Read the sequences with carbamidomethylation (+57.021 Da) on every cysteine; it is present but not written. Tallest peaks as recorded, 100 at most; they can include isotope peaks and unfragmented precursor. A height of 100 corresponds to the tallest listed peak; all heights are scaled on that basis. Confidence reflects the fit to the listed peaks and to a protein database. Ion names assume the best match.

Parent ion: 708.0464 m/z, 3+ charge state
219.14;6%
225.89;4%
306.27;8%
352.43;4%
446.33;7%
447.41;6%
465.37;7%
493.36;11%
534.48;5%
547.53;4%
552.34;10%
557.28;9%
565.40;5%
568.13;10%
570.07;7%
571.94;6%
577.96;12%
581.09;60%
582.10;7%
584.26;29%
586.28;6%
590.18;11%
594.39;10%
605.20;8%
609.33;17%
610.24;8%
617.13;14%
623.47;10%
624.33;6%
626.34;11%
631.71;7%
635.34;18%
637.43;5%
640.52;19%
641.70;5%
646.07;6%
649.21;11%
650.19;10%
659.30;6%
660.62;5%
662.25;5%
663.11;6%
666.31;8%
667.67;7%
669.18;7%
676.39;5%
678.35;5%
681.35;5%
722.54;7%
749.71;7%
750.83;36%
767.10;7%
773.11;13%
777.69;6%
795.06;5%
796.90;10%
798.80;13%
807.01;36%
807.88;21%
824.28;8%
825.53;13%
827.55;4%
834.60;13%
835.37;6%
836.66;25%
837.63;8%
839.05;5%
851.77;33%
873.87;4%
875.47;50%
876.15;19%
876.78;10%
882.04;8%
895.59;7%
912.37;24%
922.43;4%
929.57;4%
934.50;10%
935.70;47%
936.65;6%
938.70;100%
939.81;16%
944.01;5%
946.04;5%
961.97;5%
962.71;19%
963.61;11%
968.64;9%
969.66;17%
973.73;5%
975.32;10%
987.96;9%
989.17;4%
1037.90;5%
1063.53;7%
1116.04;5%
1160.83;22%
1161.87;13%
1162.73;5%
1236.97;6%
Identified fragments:
581.09 → y10 2+
875.47 → y15 2+
935.70 → y8
750.83 → y13 2+
807.01 → y14 2+
584.26 → y15 3+
836.66 → y7
1160.83 → y10
962.71 → b8
1161.87 → y10 isotope
825.53 → b7
963.61 → b8 isotope
594.39 → b10 2+
623.47 → b5
968.64 → y17 2+
837.63 → y7 isotope
722.54 → y6
446.33 → y4
936.65 → y8 isotope
839.05 → b14 2+
Possible peptides:
#1 WSVHIAMHPQVNIYSLAR: 90%
Modifications: none; Calculated mass: 2121.0942 Da; Mass error: +10.9 ppm; Share of listed intensity explained: 35%; Cleavages seen: 10 of 17; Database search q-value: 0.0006; Species: Bos taurus; Observed mass: 2121.117 Da

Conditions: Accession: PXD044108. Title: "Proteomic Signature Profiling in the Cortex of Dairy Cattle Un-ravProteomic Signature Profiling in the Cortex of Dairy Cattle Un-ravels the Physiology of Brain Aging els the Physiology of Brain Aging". This sample is of Bos taurus origin. Sample conditions: material: brain cortex; health: healthy; treatment: adult (7-12 years). Digestion: trypsin. Instrument and fragmentation method: LTQ Orbitrap, CID. MS2 resolution: low (0.5 m/z tolerance).